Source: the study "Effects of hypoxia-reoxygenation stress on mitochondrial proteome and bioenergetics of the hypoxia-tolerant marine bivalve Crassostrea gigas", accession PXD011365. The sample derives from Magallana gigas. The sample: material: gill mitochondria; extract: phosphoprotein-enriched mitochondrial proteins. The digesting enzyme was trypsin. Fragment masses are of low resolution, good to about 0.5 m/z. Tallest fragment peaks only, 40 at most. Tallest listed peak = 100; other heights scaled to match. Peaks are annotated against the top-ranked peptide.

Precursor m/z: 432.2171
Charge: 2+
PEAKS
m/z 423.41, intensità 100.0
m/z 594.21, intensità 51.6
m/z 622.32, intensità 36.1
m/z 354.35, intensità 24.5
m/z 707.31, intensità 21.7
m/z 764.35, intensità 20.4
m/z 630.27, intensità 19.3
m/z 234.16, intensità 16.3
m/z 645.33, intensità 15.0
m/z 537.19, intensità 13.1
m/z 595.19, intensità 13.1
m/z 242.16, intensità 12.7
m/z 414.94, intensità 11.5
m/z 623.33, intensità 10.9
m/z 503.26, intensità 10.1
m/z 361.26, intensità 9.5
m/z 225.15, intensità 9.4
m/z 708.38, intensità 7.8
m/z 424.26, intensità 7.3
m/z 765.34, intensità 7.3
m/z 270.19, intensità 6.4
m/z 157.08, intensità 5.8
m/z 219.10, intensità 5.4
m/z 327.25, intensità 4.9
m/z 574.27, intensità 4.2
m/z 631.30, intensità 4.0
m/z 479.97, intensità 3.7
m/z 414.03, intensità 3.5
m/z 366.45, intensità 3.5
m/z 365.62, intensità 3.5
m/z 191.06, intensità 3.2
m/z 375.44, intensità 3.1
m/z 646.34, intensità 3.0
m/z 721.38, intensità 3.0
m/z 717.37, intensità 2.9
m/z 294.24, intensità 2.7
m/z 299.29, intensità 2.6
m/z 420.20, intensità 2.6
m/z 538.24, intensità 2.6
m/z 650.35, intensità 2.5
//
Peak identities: 234.16 = y2; 537.19 = y5; 594.21 = y6; 707.31 = y7; 354.35 = y7^2+; 764.35 = y8; 157.08 = b2; 270.19 = b3; 327.25 = b4; 630.27 = b7; 717.37 = b8; 242.16 = a3; 423.41 = precursor-H2O^2+; 538.24 = y5 13C; 595.19 = y6 13C; 631.30 = b7 13C; 708.38 = y7 13C; 765.34 = y8 13C
Likeliest peptide: VGLGGMDSK
Estimated confidence: 0.99
Modified residues: none | Chemical formula: C35H62N10O13S | Calculated monoisotopic mass: 862.4219 Da | Share of listed intensity explained: 68% | Bond coverage: 6 of 8 | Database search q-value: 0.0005 | Observed mass: 862.420 Da | Order not fixed by the main ion series: G5-D7